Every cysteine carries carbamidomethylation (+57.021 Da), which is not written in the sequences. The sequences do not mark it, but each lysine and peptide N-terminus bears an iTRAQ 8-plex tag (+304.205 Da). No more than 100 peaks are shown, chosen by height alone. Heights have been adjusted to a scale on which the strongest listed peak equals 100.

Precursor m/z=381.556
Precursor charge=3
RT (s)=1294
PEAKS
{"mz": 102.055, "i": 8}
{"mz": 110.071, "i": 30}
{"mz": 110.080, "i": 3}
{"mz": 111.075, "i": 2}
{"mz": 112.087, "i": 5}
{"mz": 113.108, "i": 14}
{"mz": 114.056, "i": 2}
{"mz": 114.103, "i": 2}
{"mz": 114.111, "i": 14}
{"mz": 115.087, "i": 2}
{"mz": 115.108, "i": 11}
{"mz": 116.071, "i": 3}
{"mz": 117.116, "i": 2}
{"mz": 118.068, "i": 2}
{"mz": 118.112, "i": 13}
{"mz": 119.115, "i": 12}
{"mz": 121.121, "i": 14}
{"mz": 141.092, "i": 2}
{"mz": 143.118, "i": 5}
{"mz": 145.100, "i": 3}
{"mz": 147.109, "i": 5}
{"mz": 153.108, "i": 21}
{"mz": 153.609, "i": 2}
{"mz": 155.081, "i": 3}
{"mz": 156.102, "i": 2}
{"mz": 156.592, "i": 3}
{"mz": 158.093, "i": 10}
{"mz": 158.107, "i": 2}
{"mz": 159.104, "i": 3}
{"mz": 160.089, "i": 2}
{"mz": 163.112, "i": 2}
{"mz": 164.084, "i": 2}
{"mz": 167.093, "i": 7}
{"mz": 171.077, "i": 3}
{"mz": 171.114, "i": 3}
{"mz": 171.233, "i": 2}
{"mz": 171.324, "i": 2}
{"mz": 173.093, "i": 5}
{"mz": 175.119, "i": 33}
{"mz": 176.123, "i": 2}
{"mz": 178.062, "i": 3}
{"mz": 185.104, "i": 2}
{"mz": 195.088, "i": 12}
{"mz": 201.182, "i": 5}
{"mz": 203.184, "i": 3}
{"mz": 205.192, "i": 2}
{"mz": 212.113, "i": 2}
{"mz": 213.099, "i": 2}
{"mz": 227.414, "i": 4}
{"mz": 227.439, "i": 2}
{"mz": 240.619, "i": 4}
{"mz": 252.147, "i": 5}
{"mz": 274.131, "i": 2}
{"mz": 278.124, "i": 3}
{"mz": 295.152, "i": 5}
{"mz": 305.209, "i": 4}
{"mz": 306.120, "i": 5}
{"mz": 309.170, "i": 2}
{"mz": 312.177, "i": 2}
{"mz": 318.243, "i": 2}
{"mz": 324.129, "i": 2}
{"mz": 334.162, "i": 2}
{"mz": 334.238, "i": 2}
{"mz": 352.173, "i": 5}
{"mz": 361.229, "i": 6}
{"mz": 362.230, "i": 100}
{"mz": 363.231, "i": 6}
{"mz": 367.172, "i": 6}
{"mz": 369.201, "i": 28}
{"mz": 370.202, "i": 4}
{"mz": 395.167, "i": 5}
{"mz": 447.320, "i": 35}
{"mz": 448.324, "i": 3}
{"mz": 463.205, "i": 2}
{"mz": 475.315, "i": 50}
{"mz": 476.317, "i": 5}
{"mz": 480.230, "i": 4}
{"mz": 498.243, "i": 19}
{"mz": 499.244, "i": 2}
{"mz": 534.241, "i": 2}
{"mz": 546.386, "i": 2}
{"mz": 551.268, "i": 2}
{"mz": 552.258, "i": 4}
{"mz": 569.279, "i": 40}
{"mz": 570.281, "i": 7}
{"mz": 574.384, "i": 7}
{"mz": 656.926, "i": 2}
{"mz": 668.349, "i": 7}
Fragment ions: immonium E (102.055) | immonium H (110.071) | immonium H iso1 (111.075) | immonium R-NH3 (112.087) | reporter (113.108) | reporter (114.103) | reporter (114.111) | reporter (115.108) | reporter (117.116) | reporter (118.112) | reporter (119.115) | reporter (121.121) | internal-VA-CO (143.118) | y2²⁺ (156.592) | y1-NH3 (158.093) | internal-GH-CO (167.093) | internal-VA (171.114) | y1 (175.119) | y1 iso1 (176.123) | y3²⁺ (185.104) | internal-GH (195.088) | y4-H2O²⁺ (240.619) | y2-NH3 (295.152) | internal-EGH-H2O (306.120) | y2 (312.177) | internal-EGH (324.129) | a1 (334.238) | y3-NH3 (352.173) | b1 (362.230) | b1 iso1 (363.231) | y3 (369.201) | y3 iso1 (370.202) | internal-AEGH (395.167) | a2 (447.320) | a2 iso1 (448.324) | b2 (475.315) | b2 iso1 (476.317) | y4-H2O (480.230) | y4 (498.243) | y4 iso1 (499.244) | a3 (546.386) | y5-H2O (551.268) | y5-NH3 (552.258) | y5 (569.279) | y5 iso1 (570.281) | b3 (574.384) | y6 (668.349)
Leading candidate: GLVAEGHR 99%
Bond coverage: 7 of 7
Observed mass: 1141.646 Da

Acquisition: Derived from Capra hircus. The sample: strain: Anhui white goat; material: ovary; itraq mix: prepubertal and pubertal ovaries. Digest: trypsin. Which instrument? Q Exactive HF.